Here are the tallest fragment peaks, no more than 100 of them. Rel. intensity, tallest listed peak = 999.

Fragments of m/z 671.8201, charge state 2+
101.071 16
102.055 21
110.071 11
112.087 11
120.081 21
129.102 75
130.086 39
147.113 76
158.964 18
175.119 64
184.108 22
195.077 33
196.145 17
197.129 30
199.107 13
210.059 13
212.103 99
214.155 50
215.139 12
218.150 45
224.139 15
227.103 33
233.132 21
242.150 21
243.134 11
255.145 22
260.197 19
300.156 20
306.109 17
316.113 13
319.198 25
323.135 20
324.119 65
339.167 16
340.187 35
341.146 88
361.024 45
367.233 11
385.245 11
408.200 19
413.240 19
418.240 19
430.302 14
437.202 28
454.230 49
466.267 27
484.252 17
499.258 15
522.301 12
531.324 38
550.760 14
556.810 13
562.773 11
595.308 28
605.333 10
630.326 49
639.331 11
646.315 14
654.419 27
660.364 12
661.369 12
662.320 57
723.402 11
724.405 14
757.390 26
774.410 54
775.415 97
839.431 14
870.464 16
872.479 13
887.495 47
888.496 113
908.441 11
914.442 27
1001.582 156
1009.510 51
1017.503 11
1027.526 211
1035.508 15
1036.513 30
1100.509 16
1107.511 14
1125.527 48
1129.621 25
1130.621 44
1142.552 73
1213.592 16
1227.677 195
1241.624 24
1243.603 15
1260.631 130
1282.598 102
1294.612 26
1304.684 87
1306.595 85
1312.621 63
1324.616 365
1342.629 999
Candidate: AEDIKPEFSIR, carrying a calcium ion in place of two protons (+37.947 Da) at an undetermined site
Probability correct: 40%
Other possibilities: anything else (confidence 60%)
Ion assignments:
- 175.119: y1
- 522.301: y4
- 914.442: y7
- 1027.526: y8
- 1142.552: y9
- 316.113: b3
- 1009.510: y8-H2O
- 1125.527: y9-NH3
- 562.773: y9-H2O^2+
- 1342.629: parent
- 102.055: immonium E
- 112.087: immonium R-NH3
- 120.081: immonium F

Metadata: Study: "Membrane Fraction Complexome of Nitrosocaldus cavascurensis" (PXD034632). Taxon: Candidatus Nitrosocaldus cavascurensis. Sample details: material: cell membrane fraction; medium: freshwater medium with 1 mM ammonium chloride and 1 mM pyruvate; setting: bioreactor batch culture at 68 °C, pH 7.0; extract: n-dodecyl-beta-D-maltoside solubilized membrane proteins, blue-native PAGE gel bands. Enzyme used for proteolysis: trypsin. Spectrometer: Q Exactive HF. Fragments with a clear isotope pattern were recalculated as singly charged ions.